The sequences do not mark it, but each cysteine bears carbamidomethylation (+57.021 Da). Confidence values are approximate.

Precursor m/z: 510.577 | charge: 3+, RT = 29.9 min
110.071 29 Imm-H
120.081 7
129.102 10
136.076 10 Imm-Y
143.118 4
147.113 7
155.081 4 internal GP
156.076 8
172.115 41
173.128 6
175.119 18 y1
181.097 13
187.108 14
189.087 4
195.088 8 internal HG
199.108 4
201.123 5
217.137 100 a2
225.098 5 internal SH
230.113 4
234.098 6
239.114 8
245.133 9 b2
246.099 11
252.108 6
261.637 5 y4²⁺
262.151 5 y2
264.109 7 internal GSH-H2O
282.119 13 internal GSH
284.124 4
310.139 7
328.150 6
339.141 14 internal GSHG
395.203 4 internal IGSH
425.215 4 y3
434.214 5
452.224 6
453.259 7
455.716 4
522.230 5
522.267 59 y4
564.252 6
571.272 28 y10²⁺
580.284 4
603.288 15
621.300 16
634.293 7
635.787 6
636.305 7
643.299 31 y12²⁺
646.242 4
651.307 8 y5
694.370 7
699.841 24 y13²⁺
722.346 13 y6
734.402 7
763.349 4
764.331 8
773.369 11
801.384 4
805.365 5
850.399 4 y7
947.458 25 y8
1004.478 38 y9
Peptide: MIGSHGPQAEPYSR [99%]
Modifications: none; Formula: C65H100N20O21S; Theoretical neutral mass: 1528.7093 Da; Bonds covered: 12 of 13; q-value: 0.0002; Protein's organism: Phaffia rhodozyma; Order taken from the database: G3-S4
Probably co-isolated: HNLSQTAQSYHHANFER (4+, m/z 510.74): b2 252.108 | b4 452.224 | b5 580.284 | y5 636.305 | y6 773.369

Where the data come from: The sample derives from Phaffia rhodozyma. The sample: strain: CBS 6938; material: cells; time: 12 h culture; extract: K-ε-GG ubiquitin remnant peptide enrichment. For digestion, trypsin was used. Fragmentation by HCD; spectra measured on Q Exactive HF-X.